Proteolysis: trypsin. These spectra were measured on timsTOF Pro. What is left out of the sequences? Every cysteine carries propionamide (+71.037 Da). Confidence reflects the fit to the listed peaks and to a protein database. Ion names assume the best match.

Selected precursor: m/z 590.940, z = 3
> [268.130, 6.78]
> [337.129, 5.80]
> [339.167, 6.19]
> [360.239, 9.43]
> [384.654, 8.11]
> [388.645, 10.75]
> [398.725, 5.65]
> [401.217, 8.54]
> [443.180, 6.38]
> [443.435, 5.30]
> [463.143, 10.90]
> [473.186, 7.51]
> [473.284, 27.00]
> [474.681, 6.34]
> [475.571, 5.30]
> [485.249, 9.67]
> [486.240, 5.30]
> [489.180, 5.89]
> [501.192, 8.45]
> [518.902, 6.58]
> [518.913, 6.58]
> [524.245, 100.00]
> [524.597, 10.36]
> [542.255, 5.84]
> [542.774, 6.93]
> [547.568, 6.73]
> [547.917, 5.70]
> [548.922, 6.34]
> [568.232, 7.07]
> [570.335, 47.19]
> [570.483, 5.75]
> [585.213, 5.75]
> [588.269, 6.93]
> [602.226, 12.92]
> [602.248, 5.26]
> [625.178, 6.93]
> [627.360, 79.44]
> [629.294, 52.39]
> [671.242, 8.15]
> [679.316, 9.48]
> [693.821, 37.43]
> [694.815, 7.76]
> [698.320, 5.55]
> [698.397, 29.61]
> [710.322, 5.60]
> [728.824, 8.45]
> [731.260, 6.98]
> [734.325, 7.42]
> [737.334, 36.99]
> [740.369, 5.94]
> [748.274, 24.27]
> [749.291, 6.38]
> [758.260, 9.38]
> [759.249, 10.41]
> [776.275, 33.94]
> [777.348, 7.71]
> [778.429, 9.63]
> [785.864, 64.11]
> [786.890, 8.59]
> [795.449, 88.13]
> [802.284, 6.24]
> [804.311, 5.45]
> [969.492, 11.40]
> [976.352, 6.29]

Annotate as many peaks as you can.
360.239 y3; 473.284 y4; 570.335 y5; 627.360 y6; 698.397 y7; 795.449 y8; 969.492 y9; 485.249 y9²⁺; 629.294 y11²⁺; 693.821 y12²⁺; 737.334 y13²⁺; 785.864 y14²⁺; 524.245 y14³⁺; 976.352 b8; 778.429 y8-NH3; 728.824 y13-NH3²⁺; 777.348 y14-NH3²⁺; 268.130 int. GPP[+15.9949]; 339.167 int. AGPP[+15.9949]; 463.143 int. CNC; 602.226 int. PSECN; 776.275 int. PSECNC

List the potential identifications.
#1 EAPSECNCPAGPP[+15.9949]GKR	strong